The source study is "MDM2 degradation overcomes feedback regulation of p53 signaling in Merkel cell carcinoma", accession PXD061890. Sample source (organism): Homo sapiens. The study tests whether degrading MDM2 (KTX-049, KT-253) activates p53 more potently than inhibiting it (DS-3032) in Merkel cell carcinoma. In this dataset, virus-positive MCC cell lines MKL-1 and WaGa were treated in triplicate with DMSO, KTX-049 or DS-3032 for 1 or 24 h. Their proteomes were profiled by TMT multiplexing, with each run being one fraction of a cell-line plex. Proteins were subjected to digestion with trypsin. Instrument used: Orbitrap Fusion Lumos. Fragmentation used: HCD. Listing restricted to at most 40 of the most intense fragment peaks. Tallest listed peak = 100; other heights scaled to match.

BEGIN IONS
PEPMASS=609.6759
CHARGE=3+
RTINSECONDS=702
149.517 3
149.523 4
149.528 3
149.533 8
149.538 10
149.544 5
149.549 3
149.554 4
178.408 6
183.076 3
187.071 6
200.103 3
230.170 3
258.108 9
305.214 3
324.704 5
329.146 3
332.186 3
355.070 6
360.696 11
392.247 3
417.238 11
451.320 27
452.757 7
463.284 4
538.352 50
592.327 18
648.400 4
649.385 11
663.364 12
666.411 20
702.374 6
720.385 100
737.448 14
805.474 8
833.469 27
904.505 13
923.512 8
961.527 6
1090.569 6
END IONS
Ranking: {"[+304.2071]-SAEAGIAGEAQSK[+304.2071]": "secure, 99%"}
Mods: a TMTpro tag on the N-terminus and a TMTpro tag on K13; Share of listed intensity explained: 80%; Measured neutral mass: 1826.006 Da
Peak annotations:
y1+ 451.320
y2+ 538.352
y3+ 666.411
y4+ 737.448
y6+ 923.512
b1+ 392.247
b2+ 463.284
b3+ 592.327
b4+ 663.364
b5+ 720.385
b6+ 833.469
b7+ 904.505
b8+ 961.527
b9+ 1090.569
y3-H2O+ 648.400
y3-NH3+ 649.385
y3-H2O++ 324.704
b5-H2O+ 702.374
a6+ 805.474
int. GE 187.071
int. AQ 200.103
int. EAG 258.108
int. EAQ 329.146
whole tag 305.214